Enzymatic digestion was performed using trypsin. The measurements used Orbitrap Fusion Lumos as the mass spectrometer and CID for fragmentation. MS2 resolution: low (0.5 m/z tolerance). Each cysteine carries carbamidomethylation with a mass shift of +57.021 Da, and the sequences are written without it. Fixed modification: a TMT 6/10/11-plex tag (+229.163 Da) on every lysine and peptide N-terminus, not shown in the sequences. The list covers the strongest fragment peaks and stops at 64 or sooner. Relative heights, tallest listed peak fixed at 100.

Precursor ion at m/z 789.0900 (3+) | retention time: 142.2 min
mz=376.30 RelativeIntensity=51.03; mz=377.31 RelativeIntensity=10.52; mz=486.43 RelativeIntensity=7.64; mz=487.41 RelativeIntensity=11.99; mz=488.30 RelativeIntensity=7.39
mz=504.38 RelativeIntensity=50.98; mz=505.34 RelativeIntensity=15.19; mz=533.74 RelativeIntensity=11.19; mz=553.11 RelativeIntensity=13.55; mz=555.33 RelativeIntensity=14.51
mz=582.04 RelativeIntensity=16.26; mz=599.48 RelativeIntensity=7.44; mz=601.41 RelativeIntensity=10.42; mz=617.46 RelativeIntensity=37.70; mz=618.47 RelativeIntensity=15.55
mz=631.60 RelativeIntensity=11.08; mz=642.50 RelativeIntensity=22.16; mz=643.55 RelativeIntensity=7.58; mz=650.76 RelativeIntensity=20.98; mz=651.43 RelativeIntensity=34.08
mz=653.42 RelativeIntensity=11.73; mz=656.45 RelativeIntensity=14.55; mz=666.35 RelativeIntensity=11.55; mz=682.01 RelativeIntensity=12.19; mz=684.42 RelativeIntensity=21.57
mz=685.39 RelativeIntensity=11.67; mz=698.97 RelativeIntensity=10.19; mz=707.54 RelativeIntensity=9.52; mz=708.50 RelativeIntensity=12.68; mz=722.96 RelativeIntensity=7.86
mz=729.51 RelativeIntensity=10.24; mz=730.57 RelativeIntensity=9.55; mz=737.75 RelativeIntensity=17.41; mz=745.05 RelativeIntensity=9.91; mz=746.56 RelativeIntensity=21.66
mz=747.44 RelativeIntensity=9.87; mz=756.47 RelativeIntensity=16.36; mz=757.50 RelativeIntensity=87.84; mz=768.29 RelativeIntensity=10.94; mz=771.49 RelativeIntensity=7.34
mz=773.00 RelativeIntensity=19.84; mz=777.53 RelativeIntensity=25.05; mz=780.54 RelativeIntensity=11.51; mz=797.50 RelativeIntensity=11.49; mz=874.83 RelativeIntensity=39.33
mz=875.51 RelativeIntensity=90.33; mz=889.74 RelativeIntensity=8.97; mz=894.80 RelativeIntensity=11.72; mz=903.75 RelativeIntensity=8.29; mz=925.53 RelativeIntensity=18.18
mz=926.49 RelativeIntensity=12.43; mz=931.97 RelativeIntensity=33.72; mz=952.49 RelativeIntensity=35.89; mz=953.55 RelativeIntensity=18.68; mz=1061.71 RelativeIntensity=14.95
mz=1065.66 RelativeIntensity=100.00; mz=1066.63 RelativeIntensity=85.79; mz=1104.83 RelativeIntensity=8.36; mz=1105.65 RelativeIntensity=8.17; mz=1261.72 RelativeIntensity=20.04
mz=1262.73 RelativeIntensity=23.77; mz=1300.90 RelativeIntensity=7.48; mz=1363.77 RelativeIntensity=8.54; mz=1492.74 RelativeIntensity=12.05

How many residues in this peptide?
16 amino acid residues.

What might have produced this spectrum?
{"SYEVDELPVTEQELQK": "99%"}

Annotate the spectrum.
{"y1": 376.30, "y1 isotope": 377.31, "y2-H2O": 486.43, "y2": 504.38, "y2 isotope": 505.34, "y7^2": 553.11, "b8^2": 582.04, "y3-H2O": 599.48, "y3": 617.46, "y3 isotope": 618.47, "b9^2": 631.60, "b10^2": 682.01, "y10^2": 707.54, "b4": 708.50, "y4-NH3": 729.51, "y4 or b11^2": 746.56, "b13^2": 874.83, "b6": 952.49, "b6 isotope": 953.55, "b7": 1065.66, "b7 isotope": 1066.63, "b9": 1261.72, "y9": 1300.90}

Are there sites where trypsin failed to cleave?
Zero missed sites.

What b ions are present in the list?
b4, b6, b7, b8, b9, b10 and b13.

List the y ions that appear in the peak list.
y1, y2, y3, y7, y9 and y10.